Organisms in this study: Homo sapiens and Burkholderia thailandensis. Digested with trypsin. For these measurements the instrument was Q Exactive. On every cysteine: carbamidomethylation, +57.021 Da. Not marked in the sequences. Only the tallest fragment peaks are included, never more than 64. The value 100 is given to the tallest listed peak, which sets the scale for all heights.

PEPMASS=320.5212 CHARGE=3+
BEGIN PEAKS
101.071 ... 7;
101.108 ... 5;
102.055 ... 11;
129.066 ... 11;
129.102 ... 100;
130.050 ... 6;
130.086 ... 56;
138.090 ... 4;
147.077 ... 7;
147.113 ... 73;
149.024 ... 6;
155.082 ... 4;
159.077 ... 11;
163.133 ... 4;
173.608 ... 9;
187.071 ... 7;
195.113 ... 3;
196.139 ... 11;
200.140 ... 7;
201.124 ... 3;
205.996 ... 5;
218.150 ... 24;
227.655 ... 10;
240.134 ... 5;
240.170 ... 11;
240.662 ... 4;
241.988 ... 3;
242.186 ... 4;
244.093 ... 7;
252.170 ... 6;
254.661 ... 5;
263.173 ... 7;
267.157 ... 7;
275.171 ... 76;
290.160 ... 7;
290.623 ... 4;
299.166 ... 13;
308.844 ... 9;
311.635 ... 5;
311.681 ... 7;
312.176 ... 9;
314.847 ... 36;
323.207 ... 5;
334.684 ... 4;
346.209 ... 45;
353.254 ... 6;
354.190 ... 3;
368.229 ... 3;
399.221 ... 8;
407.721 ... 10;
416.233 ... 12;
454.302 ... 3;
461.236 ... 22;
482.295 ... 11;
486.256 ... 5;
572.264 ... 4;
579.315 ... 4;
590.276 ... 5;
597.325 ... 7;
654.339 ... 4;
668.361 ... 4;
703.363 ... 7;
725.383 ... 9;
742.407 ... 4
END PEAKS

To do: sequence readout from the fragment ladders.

Charge 3+ and m/z 320.5212 put the neutral mass of the precursor at 958.542 Da.

From the C-terminus, the y series, with water plus one proton (19.018) as its origin:
y1 147.113: +128.095 = K
y2 218.150: +71.037 = A
y3 275.171: +57.021 = G
y4 346.209: +71.038 = A
y5 461.236: +115.027 = D
y6 590.276: +129.040 = E
y7 703.363: +113.087 = L/I
Beyond the last y ion, up to the whole peptide (MH+): 256.19 = a mass that would fit K + K

Reading, N- to C-terminus: [256.19 Da]LEDAGAK (unresolved stretches are given as masses). Any L could be I.

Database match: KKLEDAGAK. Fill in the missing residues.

KK weighs 256.190, for the gap of 256.19.
Calculated mass 958.545 Da; observed 958.542 Da.

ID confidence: 0.99
Fragment assignments:
147.113  y1
218.150  y2
275.171  y3
138.090  y3^2+
346.209  y4
173.608  y4^2+
461.236  y5
590.276  y6
703.363  y7
416.233  y8^2+
129.102  b2^2+
742.407  b7
130.086  y1-NH3
200.140  y2-H2O
201.124  y2-NH3
572.264  y6-H2O
407.721  y8-NH3^2+
240.170  b2-NH3
353.254  b3-NH3
482.295  b4-NH3
597.325  b5-NH3
299.166  b5-NH3^2+
668.361  b6-NH3
334.684  b6-NH3^2+
725.383  b7-NH3
101.108  a1
314.847  precursor-NH3^3+
101.071  AG-CO internal
129.066  AG internal
159.077  DA-CO internal
187.071  DA internal
242.186  KL internal
244.093  DAG internal
486.256  KLED internal
102.055  imm E